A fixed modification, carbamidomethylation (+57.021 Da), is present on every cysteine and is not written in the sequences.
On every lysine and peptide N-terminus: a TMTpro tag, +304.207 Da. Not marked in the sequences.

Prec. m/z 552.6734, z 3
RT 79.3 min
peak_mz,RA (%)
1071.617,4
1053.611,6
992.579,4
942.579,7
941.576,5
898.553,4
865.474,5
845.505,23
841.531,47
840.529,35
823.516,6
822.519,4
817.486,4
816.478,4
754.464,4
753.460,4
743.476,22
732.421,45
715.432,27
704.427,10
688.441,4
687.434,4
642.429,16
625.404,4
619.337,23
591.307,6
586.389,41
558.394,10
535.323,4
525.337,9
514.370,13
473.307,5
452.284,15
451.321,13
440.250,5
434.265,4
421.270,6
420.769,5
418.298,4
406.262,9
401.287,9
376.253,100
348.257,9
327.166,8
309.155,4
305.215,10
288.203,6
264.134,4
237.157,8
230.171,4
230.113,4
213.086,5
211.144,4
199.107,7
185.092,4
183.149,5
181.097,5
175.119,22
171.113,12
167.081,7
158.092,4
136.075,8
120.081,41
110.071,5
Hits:
- APLETPTQLLLR (very high)
Monoisotopic mass: 1654.9942 Da
Bonds covered: 11 of 11
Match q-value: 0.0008
Protein's organism: Homo sapiens
Annotated peaks:
ion	m/z
y1 +R	175.119
y2 +L	288.203
y3 +L	401.287
y4 +L	514.370
y5 +Q	642.429
y6 +T	743.476
y7 +P	840.529
y7++	420.769
y8 +T	941.576
b1 +A	376.253
b2 +P	473.307
b3 +L	586.389
b4 +E	715.432
b5 +T	816.478
y1-NH3	158.092
y5-NH3	625.404
y7-H2O	822.519
a1	348.257
a3	558.394
a4	687.434
TP-CO internal	171.113
TP-H2O internal	181.097
PL-CO internal	183.149
TP internal	199.107
PL internal	211.144
TQ internal	230.113
PTQ-H2O internal	309.155
PTQ internal	327.166
PTQL internal	440.250
tag ion	305.215
b5 iso1	817.486

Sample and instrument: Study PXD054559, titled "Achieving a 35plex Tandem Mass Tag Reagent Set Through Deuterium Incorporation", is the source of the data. Biological source: Homo sapiens. The sample: material: cells. The digesting enzyme was trypsin. Which fragmentation method? HCD.